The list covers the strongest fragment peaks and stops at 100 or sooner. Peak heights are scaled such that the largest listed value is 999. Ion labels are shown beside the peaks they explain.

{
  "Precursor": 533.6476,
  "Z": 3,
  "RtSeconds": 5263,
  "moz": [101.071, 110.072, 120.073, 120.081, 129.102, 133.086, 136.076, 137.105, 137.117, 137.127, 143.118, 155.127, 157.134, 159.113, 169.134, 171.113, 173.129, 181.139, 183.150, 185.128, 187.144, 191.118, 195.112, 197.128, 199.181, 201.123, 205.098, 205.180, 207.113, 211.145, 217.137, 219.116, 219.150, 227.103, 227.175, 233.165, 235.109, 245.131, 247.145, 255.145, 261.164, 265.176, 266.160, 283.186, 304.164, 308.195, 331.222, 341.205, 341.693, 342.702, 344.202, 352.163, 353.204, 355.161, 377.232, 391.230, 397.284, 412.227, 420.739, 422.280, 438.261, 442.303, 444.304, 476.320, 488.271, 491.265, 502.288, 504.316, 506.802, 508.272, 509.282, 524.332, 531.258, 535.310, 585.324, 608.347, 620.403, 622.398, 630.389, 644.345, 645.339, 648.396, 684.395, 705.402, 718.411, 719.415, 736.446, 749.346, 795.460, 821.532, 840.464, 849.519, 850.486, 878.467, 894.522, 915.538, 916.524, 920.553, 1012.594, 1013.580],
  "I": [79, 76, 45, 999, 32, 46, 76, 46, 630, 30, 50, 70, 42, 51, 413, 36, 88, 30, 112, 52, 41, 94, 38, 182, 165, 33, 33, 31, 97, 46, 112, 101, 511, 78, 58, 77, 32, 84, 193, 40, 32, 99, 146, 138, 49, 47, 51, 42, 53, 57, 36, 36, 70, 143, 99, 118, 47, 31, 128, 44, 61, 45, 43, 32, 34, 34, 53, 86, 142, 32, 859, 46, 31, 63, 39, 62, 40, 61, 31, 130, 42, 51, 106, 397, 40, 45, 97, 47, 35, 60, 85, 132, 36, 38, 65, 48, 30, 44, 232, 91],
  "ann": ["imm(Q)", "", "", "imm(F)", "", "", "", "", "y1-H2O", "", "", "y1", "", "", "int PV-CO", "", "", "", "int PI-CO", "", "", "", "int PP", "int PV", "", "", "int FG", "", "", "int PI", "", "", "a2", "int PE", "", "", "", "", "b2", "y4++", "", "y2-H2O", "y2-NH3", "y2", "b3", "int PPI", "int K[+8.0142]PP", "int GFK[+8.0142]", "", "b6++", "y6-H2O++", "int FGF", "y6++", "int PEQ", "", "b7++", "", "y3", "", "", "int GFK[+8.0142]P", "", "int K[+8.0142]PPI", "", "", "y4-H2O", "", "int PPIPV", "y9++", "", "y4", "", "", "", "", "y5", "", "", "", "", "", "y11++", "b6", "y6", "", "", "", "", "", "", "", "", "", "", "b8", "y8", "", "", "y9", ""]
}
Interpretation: VFGFK[+8.0142]PPIPVPEQK[+8.0142] (near certain, 99%)
Monoisotopic mass: 1597.9203 Da
Explained intensity: 66%
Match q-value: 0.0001
From protein: Glucose 1,6-bisphosphate synthase (PGM2L1, Q6PCE3)
Location: 279-292
Organism: Homo sapiens
Residues the ladder does not order: V1-F2, F4-K5

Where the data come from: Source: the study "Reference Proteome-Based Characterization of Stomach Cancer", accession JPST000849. The sample is from Homo sapiens. Experimental condition: strain: SNU-1; material: cells; health: stomach cancer; fraction: fraction 7. Cleaved with trypsin. Precursors were fragmented using HCD; instrument: Q Exactive.